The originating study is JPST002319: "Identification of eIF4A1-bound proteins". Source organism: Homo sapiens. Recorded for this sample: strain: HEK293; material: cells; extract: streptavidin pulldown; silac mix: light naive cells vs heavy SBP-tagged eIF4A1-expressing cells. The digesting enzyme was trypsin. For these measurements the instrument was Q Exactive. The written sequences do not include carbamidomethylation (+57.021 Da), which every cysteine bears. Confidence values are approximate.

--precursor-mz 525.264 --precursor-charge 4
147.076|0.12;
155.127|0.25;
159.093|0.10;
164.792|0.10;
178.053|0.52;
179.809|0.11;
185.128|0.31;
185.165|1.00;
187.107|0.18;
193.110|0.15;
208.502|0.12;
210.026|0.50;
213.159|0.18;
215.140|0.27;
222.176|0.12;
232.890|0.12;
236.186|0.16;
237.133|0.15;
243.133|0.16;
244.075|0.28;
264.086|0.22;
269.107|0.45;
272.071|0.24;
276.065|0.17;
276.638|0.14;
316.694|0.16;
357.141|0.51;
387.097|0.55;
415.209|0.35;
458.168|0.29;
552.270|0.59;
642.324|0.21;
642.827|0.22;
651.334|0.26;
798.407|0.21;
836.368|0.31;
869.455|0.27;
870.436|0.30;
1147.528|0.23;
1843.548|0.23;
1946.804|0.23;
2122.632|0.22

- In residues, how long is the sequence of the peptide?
  The peptide is 17 residues long.

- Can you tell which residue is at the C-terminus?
  Residue: lysine (K).

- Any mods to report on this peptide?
  Yes, this peptide has a heavy SILAC label on K8 and a heavy SILAC label on K17.

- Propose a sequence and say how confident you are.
  VIECDVVK(+8)DYAFVHMEK(+8)
How sure: 99%

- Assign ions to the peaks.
  155.127 is y1; 415.209 is y3; 552.270 is y4; 276.638 is y4^2+; 651.334 is y5; 798.407 is y6; 869.455 is y7; 1147.528 is y9; 642.324 is y10^2+; 213.159 is b2; 185.165 is a2; 642.827 is y10^2+ isotope

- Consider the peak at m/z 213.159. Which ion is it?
  Assignment for m/z 213.159: b2, i.e. the first 2 residues (VI), charge 1+.